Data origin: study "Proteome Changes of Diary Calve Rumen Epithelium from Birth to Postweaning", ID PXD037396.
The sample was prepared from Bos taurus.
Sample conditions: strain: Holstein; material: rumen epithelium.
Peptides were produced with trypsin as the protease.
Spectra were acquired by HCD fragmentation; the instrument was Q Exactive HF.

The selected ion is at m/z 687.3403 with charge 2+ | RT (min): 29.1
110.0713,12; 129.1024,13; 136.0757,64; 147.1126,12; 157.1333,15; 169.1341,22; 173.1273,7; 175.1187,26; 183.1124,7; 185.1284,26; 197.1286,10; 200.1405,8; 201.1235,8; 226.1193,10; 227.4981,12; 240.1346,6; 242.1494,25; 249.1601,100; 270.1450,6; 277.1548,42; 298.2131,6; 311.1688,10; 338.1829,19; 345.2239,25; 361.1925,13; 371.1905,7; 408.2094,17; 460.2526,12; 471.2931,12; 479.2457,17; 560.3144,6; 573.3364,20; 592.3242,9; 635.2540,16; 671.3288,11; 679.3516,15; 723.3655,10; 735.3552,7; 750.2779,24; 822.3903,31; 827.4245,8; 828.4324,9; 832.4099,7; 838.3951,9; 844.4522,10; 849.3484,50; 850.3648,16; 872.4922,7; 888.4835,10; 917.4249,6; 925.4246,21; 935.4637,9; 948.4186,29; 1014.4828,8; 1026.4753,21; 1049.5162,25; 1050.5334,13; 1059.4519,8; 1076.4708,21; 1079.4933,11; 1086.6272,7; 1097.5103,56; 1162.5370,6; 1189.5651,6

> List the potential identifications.
YLATSDMLASSSK - 90%

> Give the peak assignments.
[(129.1024, "y1-H2O"), (136.0757, "imm. Y"), (147.1126, "y1"), (249.1601, "a2"), (277.1548, "b2"), (408.2094, "y4"), (479.2457, "y5"), (592.3242, "y6"), (723.3655, "y7"), (838.3951, "y8"), (925.4246, "y9"), (1026.4753, "y10"), (1079.4933, "y11-H2O"), (1097.5103, "y11")]

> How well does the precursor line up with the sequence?
By calculation the m/z is 687.3345, which means an error of +8.4 ppm.

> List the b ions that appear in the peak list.
b2.